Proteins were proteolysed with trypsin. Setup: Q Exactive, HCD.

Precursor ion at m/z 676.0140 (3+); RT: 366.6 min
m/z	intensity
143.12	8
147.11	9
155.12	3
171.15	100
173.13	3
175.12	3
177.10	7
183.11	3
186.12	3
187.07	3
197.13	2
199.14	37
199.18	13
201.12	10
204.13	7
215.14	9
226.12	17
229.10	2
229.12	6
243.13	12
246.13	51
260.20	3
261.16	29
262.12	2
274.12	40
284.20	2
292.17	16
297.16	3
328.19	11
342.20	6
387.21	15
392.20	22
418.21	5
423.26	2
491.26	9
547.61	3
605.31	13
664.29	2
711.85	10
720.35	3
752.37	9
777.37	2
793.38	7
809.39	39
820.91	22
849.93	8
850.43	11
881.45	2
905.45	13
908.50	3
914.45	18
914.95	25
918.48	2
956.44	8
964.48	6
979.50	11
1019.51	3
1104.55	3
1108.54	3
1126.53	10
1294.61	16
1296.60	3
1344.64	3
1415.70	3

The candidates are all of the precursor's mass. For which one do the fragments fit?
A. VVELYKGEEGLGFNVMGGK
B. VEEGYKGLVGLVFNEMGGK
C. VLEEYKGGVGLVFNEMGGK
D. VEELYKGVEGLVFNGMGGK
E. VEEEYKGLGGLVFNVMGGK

A fits best. Matched b and y fragment ions: 19 for A, 5 for B, 5 for C, 10 for D and 8 for E.

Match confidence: 0.99
Fragment assignments:
147.11: y1
171.15: a2
186.12: y2-H2O
187.07: internal GE
199.14: b2
201.12: internal VE-CO
204.13: y2
215.14: internal EL-CO
229.12: internal VE
243.13: internal EL
261.16: y3
262.12: internal FN
292.17: internal YK
328.19: b3
342.20: internal VEL
392.20: y4
418.21: internal GFNV
423.26: b4-H2O
491.26: y5
605.31: y6
711.85: y14(2+)
752.37: y7
793.38: y15(2+)
809.39: y8
849.93: y16(2+)
850.43: y16(2+) M+1
905.45: y9-NH3
914.45: y17(2+)
914.95: y17(2+) M+1
918.48: b8
979.50: y10
1104.55: b10
1108.54: y11
1294.61: y13